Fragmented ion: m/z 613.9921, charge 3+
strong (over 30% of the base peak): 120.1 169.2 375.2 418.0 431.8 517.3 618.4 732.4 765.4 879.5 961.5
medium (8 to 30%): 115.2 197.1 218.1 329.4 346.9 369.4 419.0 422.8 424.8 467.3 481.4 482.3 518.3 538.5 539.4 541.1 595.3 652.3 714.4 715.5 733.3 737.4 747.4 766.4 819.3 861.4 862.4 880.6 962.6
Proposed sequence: GGTEHIGLPVFNTVAEAK
Confidence: 0.99
Mods: none; Elemental formula: C82H130N22O26; Protein: Succinate--CoA ligase subunit alpha (sucD, A0ABU5LLZ6); Order not shown by the fragments: T3-H5, V14-E16, A17-K18
Matched peaks: b2 115.2; immonium F 120.1; y2 218.1; b9-H2O 2+ 422.8; b9 2+ 431.8; b10 2+ 481.4; b5 482.3; y5 517.3; y5 iso1 518.3; y10 2+ 538.5; b6 595.3; y6 618.4; b7 652.3; y7-H2O 714.4; y7-NH3 715.5; y7 732.4; y7 iso1 733.3; a8 737.4; b8-H2O or b15 2+ 747.4; b8 765.4; b8 iso1 766.4; y8-H2O 861.4; b9 862.4; y8 879.5; y8 iso1 880.6; b10 961.5; b10 iso1 962.6

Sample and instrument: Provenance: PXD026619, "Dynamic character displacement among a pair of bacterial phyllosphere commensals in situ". Species in the dataset: Rhizobium sp. Leaf68 and Sphingomonas sp. Leaf257. Cleavage enzyme: trypsin. Setup: Orbitrap Fusion, HCD. The fragment scans are low resolution (about ±0.5 m/z).